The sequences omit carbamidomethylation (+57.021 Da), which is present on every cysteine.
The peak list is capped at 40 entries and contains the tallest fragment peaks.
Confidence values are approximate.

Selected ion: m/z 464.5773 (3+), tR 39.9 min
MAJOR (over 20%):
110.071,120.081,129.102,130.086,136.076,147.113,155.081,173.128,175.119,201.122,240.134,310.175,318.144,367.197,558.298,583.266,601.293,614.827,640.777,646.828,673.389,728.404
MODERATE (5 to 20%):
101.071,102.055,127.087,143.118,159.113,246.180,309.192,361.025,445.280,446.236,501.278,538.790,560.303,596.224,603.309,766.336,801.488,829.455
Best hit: VSEM[Oxidation]QKLDAQVK (almost certain)
Modifications: oxidation on M4; Chemical formula: C58H102N16O21S; Theoretical neutral mass: 1390.7126 Da; Error: -1.8 ppm; Explained intensity: 38%; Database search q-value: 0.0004; From protein: Dolichyl-diphosphooligosaccharide--protein glycosyltransferase subunit 1 (Rpn1, Q91YQ5); Taxon: Mus musculus; Stretches of unproven order: M4-Q5, A9-Q10
Ions assigned: 147.11 y1, 246.18 y2, 445.28 y4, 560.30 y5, 673.39 y6, 801.49 y7, 538.79 y9^2, 603.31 y10^2, 646.83 y11^2, 129.10 y1-H2O, 130.09 y1-NH3, 614.83 y11-CH4SO^2, 159.11 a2, 101.07 Q immonium, 102.06 E immonium

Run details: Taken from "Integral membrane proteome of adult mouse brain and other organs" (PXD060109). The material is from Mus musculus. Recorded for this sample: genotype: wild type; material: spleen; extract: integral membrane fraction (carbonate-extracted); time: adult. Digestion protease: trypsin.